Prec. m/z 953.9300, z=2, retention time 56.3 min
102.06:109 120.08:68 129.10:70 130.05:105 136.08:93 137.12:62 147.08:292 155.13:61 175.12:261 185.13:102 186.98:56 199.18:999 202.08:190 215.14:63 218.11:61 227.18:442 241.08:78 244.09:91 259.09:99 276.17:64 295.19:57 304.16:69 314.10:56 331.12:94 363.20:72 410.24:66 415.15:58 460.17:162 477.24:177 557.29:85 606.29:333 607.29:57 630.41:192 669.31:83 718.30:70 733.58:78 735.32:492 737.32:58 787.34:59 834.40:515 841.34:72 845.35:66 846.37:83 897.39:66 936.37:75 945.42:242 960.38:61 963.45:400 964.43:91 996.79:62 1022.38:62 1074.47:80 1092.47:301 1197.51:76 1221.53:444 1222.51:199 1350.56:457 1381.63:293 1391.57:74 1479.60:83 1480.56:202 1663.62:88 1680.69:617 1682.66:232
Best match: IISNEEEEEVEENSTR - high, 99%
Mods: none | Theoretical neutral mass: 1905.8440 Da | Precursor mass error: +0.8 ppm | Protein: General vesicular transport factor p115 (USO1, O60763) | Species: Homo sapiens | Order taken from the database: S3-N4
Peak identities: imm. E at 102.06, y1 at 175.12, a2 at 199.18, SN internal at 202.08, b2 at 227.18, EE-H2O internal at 241.08, NE internal at 244.09, EE internal at 259.09, y2 at 276.17, SNE internal at 331.12, y3 at 363.20, b4-H2O at 410.24, SNEE internal at 460.17, y4 at 477.24, b5 at 557.29, y5 at 606.29, b6-NH3 at 669.31, y6-NH3 at 718.30, y6 at 735.32, y7 at 834.40, y15(2+) at 897.39, parent-NH3(2+) at 945.42, y8 at 963.45, y9-H2O at 1074.47, y9 at 1092.47, y10 at 1221.53, y11 at 1350.56, y12 at 1479.60, y14 at 1680.69

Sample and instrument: Organism of origin: Homo sapiens. Conditions of this sample: material: formalin-fixed paraffin-embedded tumor tissue; clinical group: diffuse large B-cell lymphoma; mixed: patient tumor and super-SILAC cell line standard; extract: tryptic peptides, strong anion exchange fractionation. Note that fragmentation was by HCD.